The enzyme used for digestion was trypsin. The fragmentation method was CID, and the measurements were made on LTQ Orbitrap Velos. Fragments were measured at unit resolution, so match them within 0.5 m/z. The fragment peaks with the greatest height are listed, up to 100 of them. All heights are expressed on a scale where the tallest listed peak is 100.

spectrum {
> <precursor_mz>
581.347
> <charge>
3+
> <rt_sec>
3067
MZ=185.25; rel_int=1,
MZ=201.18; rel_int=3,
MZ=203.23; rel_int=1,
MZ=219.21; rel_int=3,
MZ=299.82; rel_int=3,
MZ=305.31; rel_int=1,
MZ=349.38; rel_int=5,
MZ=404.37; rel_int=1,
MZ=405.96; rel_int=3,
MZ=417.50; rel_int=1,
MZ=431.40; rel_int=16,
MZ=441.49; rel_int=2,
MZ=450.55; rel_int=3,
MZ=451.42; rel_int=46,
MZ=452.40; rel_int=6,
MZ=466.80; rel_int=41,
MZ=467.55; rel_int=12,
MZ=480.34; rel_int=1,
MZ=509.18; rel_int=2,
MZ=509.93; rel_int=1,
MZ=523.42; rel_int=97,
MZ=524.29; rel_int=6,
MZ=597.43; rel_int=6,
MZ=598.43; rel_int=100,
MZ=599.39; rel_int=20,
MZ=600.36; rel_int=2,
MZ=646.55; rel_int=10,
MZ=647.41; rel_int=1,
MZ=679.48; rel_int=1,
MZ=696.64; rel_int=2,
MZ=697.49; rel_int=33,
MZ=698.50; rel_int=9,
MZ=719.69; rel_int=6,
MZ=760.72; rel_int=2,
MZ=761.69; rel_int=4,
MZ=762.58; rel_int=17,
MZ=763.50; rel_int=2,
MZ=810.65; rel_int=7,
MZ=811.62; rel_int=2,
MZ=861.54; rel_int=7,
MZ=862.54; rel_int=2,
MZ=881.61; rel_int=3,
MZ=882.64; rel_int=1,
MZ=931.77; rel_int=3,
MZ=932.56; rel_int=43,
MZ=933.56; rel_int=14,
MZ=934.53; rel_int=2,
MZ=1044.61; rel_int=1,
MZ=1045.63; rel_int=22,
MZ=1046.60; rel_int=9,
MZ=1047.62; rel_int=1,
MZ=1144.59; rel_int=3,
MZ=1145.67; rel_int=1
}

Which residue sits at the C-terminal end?
K, lysine.

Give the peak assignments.
y1 451.42 | y2 598.43 | y2++ 299.82 | y3 697.49 | y3++ 349.38 | y4 810.65 | y4++ 405.96 | y5 881.61 | b1 404.37 | b4 762.58 | b5 861.54 | b5++ 431.40 | b6 932.56 | b6++ 466.80 | b7 1045.63 | b7++ 523.42 | b8 1144.59 | b9++ 646.55 | y1 isotope 452.40 | y2 isotope 599.39 | y3 isotope 698.50 | b4 isotope 763.50 | y4 isotope 811.62 | b5 isotope 862.54 | y5 isotope 882.64 | b6 isotope 933.56 | b7 isotope 1046.60 | b8 isotope 1145.67

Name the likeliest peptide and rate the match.
(+304.21)-VDDQVAIVFK(+304.21)
Reliability: high
Close rivals: n/a

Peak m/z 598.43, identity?
The m/z 598.43 peak is y2, meaning the last 2 residues (FK), charge 1+.

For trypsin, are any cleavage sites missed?
No, none.

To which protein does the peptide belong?
Serine/threonine-protein phosphatase 2A activator (Ptpa, A0ABK0L0P6, Rattus norvegicus), residues 174 to 183.